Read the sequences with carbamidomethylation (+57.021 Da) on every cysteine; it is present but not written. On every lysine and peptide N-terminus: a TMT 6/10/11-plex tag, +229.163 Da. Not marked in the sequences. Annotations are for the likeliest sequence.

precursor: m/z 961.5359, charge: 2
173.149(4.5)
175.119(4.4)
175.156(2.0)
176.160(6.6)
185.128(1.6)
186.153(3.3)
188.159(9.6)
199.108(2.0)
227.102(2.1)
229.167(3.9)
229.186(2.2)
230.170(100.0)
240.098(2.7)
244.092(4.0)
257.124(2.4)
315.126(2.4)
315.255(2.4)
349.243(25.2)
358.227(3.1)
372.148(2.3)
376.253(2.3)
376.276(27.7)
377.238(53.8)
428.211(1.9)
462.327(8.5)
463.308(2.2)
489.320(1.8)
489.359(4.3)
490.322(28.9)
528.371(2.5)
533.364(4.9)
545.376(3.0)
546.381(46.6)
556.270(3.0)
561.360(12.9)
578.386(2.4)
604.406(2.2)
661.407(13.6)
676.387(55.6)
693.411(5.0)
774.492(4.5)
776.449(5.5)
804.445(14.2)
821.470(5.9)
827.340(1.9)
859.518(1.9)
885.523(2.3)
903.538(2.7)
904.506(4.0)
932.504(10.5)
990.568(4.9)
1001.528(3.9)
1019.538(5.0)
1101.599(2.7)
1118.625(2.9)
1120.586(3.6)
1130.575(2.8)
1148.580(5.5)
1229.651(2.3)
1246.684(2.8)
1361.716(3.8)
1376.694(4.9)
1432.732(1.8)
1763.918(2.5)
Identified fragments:
- 185.128: internal LA
- 230.170: whole tag
- 244.092: internal DQ
- 257.124: internal QQ
- 349.243: a(1)
- 372.148: internal DQQ
- 376.276: y(1)
- 377.238: b(1)
- 428.211: internal LADQ
- 462.327: a(2)
- 489.359: y(2)
- 490.322: b(2)
- 528.371: y(3)-18
- 533.364: a(3)
- 546.381: y(3)
- 561.360: b(3)
- 661.407: y(4)
- 676.387: b(4)
- 774.492: y(5)
- 776.449: a(5)
- 804.445: b(5)
- 885.523: y(6)-18
- 903.538: y(6)
- 904.506: a(6)
- 932.504: b(6)
- 990.568: y(7)
- 1001.528: b(7)-18
- 1019.538: b(7)
- 1101.599: y(8)-17
- 1118.625: y(8)
- 1120.586: a(8)
- 1130.575: b(8)-18
- 1148.580: b(8)
- 1229.651: y(9)-17
- 1246.684: y(9)
- 1361.716: y(10)
- 1376.694: b(10)
Best hit: FLADQQSEIDGLK (confident, 99%)
Mods: only the fixed ones | Formula: C80[13C]8H142N18[15N]2O27 | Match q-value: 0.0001 | Source protein: Nucleoprotein TPR (TPR, P12270) | Location: 28-40 | Observed mass: 1921.057 Da

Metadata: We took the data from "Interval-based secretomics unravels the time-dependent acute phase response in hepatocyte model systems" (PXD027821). Species sampled: Homo sapiens. The proteins underwent trypsin digestion. The mass spectrometer used for acquisition was Q Exactive.